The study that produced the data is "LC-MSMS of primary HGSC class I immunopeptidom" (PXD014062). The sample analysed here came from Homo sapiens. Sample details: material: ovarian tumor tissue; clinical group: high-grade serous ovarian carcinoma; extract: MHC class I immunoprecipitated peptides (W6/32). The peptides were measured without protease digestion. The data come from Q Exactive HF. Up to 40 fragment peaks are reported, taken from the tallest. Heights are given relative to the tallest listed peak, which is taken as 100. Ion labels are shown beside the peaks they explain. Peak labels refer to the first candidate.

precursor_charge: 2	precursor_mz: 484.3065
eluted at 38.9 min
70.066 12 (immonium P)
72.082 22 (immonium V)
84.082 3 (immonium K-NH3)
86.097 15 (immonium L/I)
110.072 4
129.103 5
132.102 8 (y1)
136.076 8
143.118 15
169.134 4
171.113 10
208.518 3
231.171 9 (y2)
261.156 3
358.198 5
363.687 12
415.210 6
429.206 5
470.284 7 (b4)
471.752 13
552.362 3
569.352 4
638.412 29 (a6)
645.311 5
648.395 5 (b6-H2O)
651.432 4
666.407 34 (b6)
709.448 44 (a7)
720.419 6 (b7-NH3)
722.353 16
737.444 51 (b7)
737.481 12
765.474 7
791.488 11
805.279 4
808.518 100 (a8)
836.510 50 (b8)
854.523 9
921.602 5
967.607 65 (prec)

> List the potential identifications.
GQRKPVAVL
Posterior probability: 99%